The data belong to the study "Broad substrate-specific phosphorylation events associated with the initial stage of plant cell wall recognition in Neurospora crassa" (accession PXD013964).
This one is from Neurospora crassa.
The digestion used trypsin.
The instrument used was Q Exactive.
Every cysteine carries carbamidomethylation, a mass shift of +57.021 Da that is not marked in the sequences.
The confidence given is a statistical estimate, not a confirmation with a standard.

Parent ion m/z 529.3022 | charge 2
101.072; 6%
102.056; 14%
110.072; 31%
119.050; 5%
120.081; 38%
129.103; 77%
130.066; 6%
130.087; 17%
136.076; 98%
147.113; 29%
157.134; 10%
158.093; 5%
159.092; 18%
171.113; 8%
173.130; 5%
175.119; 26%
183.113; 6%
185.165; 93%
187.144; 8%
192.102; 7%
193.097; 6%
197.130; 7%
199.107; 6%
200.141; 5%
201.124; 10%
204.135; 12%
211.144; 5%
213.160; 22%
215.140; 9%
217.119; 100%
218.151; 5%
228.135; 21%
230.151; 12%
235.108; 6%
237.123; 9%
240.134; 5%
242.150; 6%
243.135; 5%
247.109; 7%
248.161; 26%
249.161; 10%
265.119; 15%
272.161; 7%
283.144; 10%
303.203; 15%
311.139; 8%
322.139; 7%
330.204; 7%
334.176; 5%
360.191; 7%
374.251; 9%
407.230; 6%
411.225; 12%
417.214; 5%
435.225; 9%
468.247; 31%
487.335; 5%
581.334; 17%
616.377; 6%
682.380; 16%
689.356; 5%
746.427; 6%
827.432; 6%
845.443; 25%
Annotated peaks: 147.113 = y1 | 248.161 = y2 | 411.225 = y3 | 468.247 = y4 | 581.334 = y5 | 682.380 = y6 | 845.443 = y7 | 213.160 = b2 | 129.103 = y1-H2O | 130.087 = y1-NH3 | 230.151 = y2-H2O | 827.432 = y7-H2O | 185.165 = a2 | 272.161 = int(TIG) | 322.139 = int(GYT) | 334.176 = int(IGY) | 435.225 = int(YTIG) | 136.076 = immonium Y
Match: VLYTIGYTK (firm, 99%)
Mods: none | Calculated mass: 1056.5855 Da | Precursor mass error: +4.1 ppm | Explained intensity: 49% | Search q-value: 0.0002 | Source protein: Glutathione S-transferase (gst-3, V5ILD3) | Protein positions: 106-114 | Protein's organism: Neurospora crassa | Observed mass: 1056.590 Da | Order not fixed by the main ion series: V1-L2